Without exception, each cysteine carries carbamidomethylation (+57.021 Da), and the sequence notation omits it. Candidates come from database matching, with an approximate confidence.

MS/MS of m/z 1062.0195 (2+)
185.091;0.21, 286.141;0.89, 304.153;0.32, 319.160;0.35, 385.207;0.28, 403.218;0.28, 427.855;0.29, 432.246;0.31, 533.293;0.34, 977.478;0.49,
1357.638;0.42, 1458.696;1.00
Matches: {"TTTVYVTHDQIEAMTLGDK": "90%"}
Mods: none
Formula: C91H147N23O33S
Calculated monoisotopic mass: 2122.0252 Da
Mass error: -0.4 ppm
Share of listed intensity explained: 94%
Bonds covered: 8 of 18
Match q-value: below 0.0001
Protein: Probable ATP-binding component of ABC transporter (PA3187, Q9HZ51)
Protein's organism: Pseudomonas aeruginosa
Measured neutral mass: 2122.024 Da
Ions assigned: b2-H2O = 185.091 | b3-H2O = 286.141 | b3 = 304.153 | y3 = 319.160 | b4-H2O = 385.207 | b4 = 403.218 | y4 = 432.246 | y5 = 533.293 | y9 = 977.478 | y12 = 1357.638 | y13 = 1458.696

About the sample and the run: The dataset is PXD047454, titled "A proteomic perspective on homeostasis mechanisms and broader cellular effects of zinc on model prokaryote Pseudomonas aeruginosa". Source organism: Pseudomonas aeruginosa PAO1. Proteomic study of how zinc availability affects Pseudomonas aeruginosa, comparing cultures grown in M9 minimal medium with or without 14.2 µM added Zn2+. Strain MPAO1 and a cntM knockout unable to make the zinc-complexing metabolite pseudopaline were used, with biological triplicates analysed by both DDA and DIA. Sample details: material: cells; medium: M9 minimal medium; time: 16 h (mid-log phase). Digestion of the proteins employed trypsin. The mass spectrometer was Q Exactive.